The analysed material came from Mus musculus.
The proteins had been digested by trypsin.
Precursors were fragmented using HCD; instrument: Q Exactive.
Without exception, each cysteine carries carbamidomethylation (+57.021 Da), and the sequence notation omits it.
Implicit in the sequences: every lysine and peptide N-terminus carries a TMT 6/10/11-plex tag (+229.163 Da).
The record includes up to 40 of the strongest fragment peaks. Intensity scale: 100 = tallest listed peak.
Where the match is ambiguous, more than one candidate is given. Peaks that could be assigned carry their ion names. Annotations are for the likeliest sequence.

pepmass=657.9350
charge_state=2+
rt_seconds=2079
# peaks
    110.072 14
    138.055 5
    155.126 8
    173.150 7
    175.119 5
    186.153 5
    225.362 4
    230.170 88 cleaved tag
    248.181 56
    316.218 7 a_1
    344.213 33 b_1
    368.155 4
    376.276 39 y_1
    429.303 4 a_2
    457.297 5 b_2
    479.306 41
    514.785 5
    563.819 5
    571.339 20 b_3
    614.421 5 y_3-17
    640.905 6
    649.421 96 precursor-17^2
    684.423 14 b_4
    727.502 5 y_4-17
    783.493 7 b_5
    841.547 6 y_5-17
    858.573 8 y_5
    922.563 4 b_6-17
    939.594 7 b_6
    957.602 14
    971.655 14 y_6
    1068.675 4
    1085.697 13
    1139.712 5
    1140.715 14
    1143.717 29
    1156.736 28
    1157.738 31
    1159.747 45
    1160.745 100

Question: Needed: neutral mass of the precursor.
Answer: 1313.855 Da, obtained as 2 × (m/z − 1.00728).

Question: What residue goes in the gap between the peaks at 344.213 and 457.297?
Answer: The distance between the peaks is 113.084, which fits the residue mass of leucine or isoleucine (L/I), 113.084.

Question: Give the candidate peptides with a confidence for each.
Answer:
1. NINIVRK (firm, 99%)

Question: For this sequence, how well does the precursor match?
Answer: The calculated m/z comes out at 657.9347, for an error of +0.4 ppm.

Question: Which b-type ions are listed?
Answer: b1, b2, b3, b4, b5 and b6.